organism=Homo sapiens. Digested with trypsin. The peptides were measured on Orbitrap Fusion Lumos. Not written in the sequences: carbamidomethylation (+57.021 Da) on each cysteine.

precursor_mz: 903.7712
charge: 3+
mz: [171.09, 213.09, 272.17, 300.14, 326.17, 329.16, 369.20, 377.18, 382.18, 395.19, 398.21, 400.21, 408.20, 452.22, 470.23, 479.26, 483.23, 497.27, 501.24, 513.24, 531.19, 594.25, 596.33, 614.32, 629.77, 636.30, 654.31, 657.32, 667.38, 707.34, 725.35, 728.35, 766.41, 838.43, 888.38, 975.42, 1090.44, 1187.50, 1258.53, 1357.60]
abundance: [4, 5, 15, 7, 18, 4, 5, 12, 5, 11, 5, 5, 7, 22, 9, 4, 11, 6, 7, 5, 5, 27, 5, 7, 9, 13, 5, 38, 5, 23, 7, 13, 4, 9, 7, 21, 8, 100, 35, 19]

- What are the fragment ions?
  272.17 [y2], 657.32 [y5], 329.16 [y5²⁺], 728.35 [y6], 888.38 [y7], 975.42 [y8], 1090.44 [y9], 1187.50 [y10], 594.25 [y10²⁺], 1258.53 [y11], 629.77 [y11²⁺], 1357.60 [y12], 326.17 [b3], 470.23 [b5], 654.31 [b7], 725.35 [b8], 838.43 [b9], 395.19 [b4-H2O], 452.22 [b5-H2O], 636.30 [b7-H2O], 707.34 [b8-H2O], 213.09 [internal PD], 531.19 [internal PDSCA]

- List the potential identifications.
  [Gln->pyro-Glu]-QITSGPSAIGGSITVVAPDSCAPCQPR
Certainty: almost certain, 99%

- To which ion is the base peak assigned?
  m/z 1187.50 is assigned as y10, that is, the last 10 residues (PDSCAPCQPR), charge 1+.